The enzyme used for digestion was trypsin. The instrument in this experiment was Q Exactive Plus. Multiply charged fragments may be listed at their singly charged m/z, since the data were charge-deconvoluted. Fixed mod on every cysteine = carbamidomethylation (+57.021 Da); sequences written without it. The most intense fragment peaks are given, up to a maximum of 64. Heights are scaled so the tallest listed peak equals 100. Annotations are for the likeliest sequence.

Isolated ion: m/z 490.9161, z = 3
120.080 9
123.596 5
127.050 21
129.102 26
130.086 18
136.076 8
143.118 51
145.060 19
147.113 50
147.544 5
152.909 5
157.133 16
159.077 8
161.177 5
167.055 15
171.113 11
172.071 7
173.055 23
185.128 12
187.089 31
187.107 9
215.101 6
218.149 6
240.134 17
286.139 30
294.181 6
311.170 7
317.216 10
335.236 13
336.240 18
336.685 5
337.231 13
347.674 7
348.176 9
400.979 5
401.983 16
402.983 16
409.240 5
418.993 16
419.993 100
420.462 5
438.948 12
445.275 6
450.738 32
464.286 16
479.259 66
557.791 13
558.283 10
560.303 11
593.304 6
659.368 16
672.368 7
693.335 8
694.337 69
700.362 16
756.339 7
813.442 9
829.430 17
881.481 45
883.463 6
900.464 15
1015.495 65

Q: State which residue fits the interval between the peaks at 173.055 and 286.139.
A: The interval measures 113.084 and matches leucine or isoleucine (L/I), residue mass 113.084.

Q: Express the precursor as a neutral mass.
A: (m/z − 1.00728) × 3 = 1469.726 Da.

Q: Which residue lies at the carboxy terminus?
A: Lysine, i.e. K.

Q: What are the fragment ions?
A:
m/z 147.113: y1 +K
m/z 317.216: y3 +GI
m/z 464.286: y4 +F
m/z 829.430: y7 +NNH
m/z 900.464: y8 +A
m/z 450.738: y8^2
m/z 1015.495: y9 +D
m/z 593.304: y11^2 +AV
m/z 173.055: b2 +GD
m/z 286.139: b3 +L
m/z 129.102: y1-H2O
m/z 130.086: y1-NH3
m/z 145.060: a2
m/z 120.080: imm(F)

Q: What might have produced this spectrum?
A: GDLAVDANNHFGIK, high

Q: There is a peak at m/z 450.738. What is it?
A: mz=450.738; ion=y8^2; description=the last 8 residues (ANNHFGIK), charge 2+